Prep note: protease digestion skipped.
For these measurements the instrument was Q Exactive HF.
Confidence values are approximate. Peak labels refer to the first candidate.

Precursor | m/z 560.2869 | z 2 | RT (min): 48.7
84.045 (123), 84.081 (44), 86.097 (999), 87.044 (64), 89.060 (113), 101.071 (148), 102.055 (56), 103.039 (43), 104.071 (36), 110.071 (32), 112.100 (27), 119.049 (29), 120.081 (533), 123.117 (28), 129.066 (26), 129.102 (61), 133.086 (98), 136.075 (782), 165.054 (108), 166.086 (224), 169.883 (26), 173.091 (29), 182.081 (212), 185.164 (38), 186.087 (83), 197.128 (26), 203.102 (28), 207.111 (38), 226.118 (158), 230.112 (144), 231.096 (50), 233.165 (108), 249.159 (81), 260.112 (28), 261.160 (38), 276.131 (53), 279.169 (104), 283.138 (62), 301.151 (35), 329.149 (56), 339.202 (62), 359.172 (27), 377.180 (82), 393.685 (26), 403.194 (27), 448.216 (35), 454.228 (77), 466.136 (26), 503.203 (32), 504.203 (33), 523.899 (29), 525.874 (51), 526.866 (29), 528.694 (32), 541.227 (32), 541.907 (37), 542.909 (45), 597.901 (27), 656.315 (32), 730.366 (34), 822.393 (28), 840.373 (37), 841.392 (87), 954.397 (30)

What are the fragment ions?
84.045 [Q-NH3 immonium], 86.097 [L/I immonium], 101.071 [Q immonium], 120.081 [F immonium], 166.086 [y1], 226.118 [b2], 261.160 [y2-H2O], 279.169 [y2], 339.202 [b3], 454.228 [b4], 656.315 [b6], 841.392 [b8]

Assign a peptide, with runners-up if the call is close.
{"PQIDTTGQLF": "99%"}

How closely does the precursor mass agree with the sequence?
With a calculated m/z of 560.2877, the error comes to -1.4 ppm.